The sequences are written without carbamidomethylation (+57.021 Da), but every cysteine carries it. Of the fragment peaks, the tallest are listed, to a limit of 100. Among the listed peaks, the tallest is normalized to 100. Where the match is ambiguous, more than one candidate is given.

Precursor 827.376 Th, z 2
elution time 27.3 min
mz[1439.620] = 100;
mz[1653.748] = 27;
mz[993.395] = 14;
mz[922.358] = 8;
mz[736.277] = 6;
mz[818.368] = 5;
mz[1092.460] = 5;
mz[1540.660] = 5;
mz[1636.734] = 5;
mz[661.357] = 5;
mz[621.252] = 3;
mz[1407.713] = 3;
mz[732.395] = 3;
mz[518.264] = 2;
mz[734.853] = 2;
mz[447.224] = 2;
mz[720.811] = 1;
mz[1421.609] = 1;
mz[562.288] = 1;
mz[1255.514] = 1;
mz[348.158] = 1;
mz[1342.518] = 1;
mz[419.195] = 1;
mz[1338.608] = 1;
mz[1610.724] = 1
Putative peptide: ITPSYVAWDSN[+0.9840]DER
P(correct): 95%
PTMs: deamidation on N11
Matched intensity: 93%
Neutral mass: 1652.737 Da
Stretches of unproven order: P3-S4, S10-N11, D12-R14
What each peak is: 348.158 = PSY internal, 419.195 = y3, 447.224 = PSYV internal, 518.264 = PSYVA internal, 562.288 = b5, 621.252 = y5, 661.357 = b6, 732.395 = b7, 736.277 = y6, 818.368 = prec-H2O^2, 922.358 = y7, 993.395 = y8, 1092.460 = y9, 1255.514 = y10, 1421.609 = y12-H2O, 1439.620 = y12, 1540.660 = y13, 1653.748 = prec

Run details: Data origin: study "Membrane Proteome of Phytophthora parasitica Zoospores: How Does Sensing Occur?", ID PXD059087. The sample material stems from Phytophthora nicotianae. The proteins were cleaved with trypsin. The peptides were measured on timsTOF Pro.